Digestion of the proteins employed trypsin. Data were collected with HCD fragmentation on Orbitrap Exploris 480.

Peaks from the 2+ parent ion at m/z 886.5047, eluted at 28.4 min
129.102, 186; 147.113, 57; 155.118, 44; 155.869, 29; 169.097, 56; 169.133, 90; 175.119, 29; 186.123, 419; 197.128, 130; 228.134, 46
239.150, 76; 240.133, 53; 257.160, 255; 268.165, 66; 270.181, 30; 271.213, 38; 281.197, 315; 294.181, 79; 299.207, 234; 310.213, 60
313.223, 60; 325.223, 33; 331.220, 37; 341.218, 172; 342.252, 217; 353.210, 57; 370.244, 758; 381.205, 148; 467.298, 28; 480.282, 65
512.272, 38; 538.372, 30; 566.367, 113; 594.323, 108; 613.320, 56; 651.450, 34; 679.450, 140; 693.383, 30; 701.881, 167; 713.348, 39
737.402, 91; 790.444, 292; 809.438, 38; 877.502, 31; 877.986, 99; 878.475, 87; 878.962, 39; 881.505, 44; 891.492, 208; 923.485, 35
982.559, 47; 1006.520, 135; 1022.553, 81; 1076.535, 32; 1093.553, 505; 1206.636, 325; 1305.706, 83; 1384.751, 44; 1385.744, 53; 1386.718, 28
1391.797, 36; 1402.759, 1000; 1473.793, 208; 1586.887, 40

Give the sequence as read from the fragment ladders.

The neutral mass is 1770.995 Da for the 2+ precursor at m/z 886.5047.

y-ion series, C-terminus onward, starting at 19.018 (water plus a proton):
y1 147.113: +128.095 = K
y2 294.181: +147.068 = F
y4 480.282: +186.101 = perhaps S + V (order unknown)
y5 594.323: +114.041 = N
y7 790.444: +196.121 = perhaps P + V (order unknown)
y8 891.492: +101.048 = T
y9 1006.520: +115.028 = D
y10 1093.553: +87.033 = S
y11 1206.636: +113.083 = L/I
y12 1305.706: +99.070 = V
y13 1402.759: +97.053 = P
y14 1473.793: +71.034 = A
y15 1586.887: +113.094 = L/I
MH+ exceeds the last y ion by 185.12, corresponding to perhaps G + K (order unknown)

From a start of one proton (1.007), the b ions read from the N-terminal end:
b2 186.123: +185.116 = perhaps G + K (order unknown)
b3 299.207: +113.084 = L/I
b4 370.244: +71.037 = A
b5 467.298: +97.054 = P
b6 566.367: +99.069 = V
b7 679.450: +113.083 = L/I
b9 881.505: +202.055 = perhaps D + S (order unknown)
b10 982.559: +101.054 = T
b 1391.797: +409.238 = a stretch that the mass alone does not identify
MH+ less water exceeds the last b ion by 362.19, corresponding to a stretch that the mass alone does not identify

b 1391.797 plus y 480.282 differs from the neutral mass plus two protons by 99.07 = V
b 1391.797 plus y 294.181 differs from the neutral mass plus two protons by 87.03 = S

Result: [185.116 Da]LAPVLSDT[196.121 Da]NVSFK, incomplete where a mass is shown. I and L are not distinguished.

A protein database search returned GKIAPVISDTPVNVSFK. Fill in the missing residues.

GK accounts for the 185.116 gap (calc. 185.116).
PV accounts for the 196.121 gap (calc. 196.121).
Total: 1770.988 Da calculated, 1770.995 Da from the precursor.

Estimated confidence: secure
Peak identities:
129.102  y1-18
147.113  y1
169.097  b2-17
169.133  internal-PV-28
186.123  b2
197.128  internal-PV
268.165  internal-APV
271.213  a3
281.197  b3-18
294.181  y2
299.207  b3
310.213  internal-PVI
313.223  internal-KIA
342.252  a4
370.244  b4
467.298  b5
480.282  y4
512.272  internal-PVISD
538.372  a6
566.367  b6
594.323  y5
613.320  internal-PVISDT
651.450  a7
679.450  b7
701.881  y13(2+)
737.402  y14(2+)
790.444  y7
877.502  parent-18(2+)
877.986  parent-17(2+)
881.505  b9
891.492  y8
982.559  b10
1006.520  y9
1076.535  y10-17
1093.553  y10
1206.636  y11
1305.706  y12
1384.751  y13-18
1385.744  y13-17
1391.797  b14
1402.759  y13
1473.793  y14
1586.887  y15